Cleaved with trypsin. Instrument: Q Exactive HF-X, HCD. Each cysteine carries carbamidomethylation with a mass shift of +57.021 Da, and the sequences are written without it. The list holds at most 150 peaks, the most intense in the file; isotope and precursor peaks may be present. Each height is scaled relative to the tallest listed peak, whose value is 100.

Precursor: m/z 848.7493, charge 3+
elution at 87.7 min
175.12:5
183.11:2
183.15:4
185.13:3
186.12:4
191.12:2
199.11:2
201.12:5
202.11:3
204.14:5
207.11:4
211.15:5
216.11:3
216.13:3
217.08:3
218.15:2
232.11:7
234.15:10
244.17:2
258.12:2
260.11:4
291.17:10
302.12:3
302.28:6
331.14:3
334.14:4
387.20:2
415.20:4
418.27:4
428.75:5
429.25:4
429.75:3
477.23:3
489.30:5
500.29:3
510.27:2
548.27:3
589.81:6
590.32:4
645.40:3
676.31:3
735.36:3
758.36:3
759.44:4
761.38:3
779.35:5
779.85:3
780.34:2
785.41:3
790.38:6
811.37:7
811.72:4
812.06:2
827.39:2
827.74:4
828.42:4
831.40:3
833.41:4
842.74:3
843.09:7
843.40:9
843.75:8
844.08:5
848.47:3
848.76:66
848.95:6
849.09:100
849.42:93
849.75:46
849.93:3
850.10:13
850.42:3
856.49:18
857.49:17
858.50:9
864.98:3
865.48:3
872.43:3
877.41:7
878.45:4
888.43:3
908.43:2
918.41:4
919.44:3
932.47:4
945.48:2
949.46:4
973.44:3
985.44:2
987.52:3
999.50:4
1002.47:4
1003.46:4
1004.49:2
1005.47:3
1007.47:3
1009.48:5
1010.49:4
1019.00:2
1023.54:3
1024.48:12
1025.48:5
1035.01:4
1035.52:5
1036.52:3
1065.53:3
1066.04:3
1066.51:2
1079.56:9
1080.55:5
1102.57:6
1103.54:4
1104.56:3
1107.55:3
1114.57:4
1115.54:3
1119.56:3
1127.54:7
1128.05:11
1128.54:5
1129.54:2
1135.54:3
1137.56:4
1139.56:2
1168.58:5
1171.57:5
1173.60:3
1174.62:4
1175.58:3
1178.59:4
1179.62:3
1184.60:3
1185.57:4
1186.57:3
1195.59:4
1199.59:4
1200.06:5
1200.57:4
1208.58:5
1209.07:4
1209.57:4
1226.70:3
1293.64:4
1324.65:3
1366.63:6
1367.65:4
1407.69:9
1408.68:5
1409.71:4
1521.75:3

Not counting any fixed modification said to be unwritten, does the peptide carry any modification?
None to report.

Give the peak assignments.
204.14 y2 +GK, 291.17 y3 +S, 477.23 y5 +GE, 548.27 y6 +A, 1079.56 y10, 589.81 y11^2+ +V, 1293.64 y12 +D, 1407.69 y13 +N, 790.38 b7, 877.41 b8 +S, 1024.48 b9 +F, 1137.56 b10 +I, 1366.63 b12 +ND, 949.46 b16^2+, 1127.54 b20^2+, 1199.59 b22^2+ +SG, 186.12 y2-18, 1185.57 y22-18^2+, 1007.47 b9-17, 1119.56 b10-18, 842.74 precursor-18^3+, 843.09 precursor-17^3+, 848.76 precursor^3+, 590.32 y11^2+ 13C, 849.09 precursor^3+ 13C, 849.42 precursor^3+ 13C2, 849.75 precursor^3+ 13C3, 1025.48 b9 13C, 1128.05 b20^2+ 13C, 1128.54 b20^2+ 13C2

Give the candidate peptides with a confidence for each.
RGMSIMNSFINDVFERVAGESGK (0.99)